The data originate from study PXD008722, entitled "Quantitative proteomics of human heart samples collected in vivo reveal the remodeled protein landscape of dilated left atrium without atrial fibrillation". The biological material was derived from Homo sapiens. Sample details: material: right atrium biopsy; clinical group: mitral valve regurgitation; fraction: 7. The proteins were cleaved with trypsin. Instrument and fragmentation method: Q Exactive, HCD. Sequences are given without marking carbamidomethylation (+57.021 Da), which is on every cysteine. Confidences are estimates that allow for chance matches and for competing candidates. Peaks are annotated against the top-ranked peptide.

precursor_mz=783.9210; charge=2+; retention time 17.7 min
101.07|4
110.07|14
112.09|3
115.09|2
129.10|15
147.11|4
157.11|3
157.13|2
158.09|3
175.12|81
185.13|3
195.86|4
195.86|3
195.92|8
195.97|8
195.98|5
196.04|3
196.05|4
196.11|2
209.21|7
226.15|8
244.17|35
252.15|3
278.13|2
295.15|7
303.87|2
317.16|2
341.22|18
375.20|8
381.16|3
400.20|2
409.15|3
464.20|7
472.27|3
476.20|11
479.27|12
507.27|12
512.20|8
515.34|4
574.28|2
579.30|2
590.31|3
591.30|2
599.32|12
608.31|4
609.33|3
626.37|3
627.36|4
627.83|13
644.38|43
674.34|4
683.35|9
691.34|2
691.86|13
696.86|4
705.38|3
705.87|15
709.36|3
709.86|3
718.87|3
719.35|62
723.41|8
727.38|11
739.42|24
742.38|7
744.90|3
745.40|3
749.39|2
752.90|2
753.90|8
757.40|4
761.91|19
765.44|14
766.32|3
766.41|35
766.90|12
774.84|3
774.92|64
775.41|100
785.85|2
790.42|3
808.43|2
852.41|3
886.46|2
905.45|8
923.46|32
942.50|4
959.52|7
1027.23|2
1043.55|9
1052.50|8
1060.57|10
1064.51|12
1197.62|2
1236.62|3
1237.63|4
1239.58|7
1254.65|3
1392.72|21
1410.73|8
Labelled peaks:
175.12 y1
515.34 y4
644.38 y5
959.52 y8
1060.57 y9
1197.62 y10
599.32 y10^2+
1254.65 y11
627.83 y11^2+
691.86 y12^2+
727.38 y13^2+
185.13 b2
507.27 b5
608.31 b6
709.36 b7
808.43 b8
923.46 b9
1052.50 b10
1236.62 b12
1392.72 b13
696.86 b13^2+
157.11 y1-H2O
158.09 y1-NH3
626.37 y5-H2O
627.36 y5-NH3
742.38 y6-NH3
942.50 y8-NH3
1043.55 y9-NH3
1237.63 y11-NH3
683.35 y12-NH3^2+
718.87 y13-NH3^2+
590.31 b6-H2O
790.42 b8-H2O
905.45 b9-H2O
157.13 a2
479.27 a5
774.92 p-H2O^2+
775.41 p-NH3^2+
101.07 imm(Q)
110.07 imm(H)
112.09 imm(R-NH3)
Possible peptides:
- LAQGHTTVDELARR [99%]
Modified residues: none
Error: +0.0 ppm
Taxon: Homo sapiens
Order not fixed by the main ion series: L11-A12